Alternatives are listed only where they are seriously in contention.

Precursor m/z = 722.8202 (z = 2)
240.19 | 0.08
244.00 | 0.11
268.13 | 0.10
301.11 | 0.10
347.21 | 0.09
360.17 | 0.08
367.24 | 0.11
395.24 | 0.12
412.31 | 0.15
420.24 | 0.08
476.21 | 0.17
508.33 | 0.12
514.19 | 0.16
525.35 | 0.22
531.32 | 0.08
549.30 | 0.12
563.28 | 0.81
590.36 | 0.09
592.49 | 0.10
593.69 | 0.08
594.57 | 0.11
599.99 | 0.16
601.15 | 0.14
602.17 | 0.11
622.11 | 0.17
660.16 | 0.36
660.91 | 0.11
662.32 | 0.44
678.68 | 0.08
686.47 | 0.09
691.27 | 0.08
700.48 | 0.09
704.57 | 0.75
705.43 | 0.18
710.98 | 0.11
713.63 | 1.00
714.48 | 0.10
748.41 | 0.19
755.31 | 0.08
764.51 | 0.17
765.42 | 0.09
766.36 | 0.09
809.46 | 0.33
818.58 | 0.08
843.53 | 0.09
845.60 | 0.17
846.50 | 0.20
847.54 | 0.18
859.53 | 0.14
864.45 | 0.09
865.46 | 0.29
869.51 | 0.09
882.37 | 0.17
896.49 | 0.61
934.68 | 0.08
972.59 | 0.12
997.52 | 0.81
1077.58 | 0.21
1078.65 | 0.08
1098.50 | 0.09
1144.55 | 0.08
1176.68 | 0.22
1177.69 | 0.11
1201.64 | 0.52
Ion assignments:
mz,ion
347.21,y3
476.21,y4
563.28,y5
662.32,y6
809.46,y7
896.49,y8
997.52,y9
1144.55,y10
1201.64,y11
244.00,b2
301.11,b3
549.30,b5
882.37,b8
1098.50,b10
531.32,b5-H2O
864.45,b8-H2O
420.24,a4
713.63,parent-H2O++
Peptide candidates:
#1 [Carbamidomethyl]-GEGFTSFVSEGDR, probability 35%
#2 GE[Carbamidomethyl]GFTSFVSEGDR, probability 30%
Precursor neutral mass: 1443.626 Da

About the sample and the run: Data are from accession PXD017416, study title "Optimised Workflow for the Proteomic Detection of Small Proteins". The sample analysed here came from Bacillus subtilis subsp. subtilis str. 168. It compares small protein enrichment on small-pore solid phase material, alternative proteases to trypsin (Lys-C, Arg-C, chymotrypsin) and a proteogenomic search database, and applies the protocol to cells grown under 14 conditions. Recorded for this sample: strain: 168 trp+; material: cells; extract: trypsin digest; method: LTQ Orbitrap Elite, CID. Proteins were cut into peptides with trypsin. Method used for fragmentation: CID. Fragment tolerance: 0.5 m/z.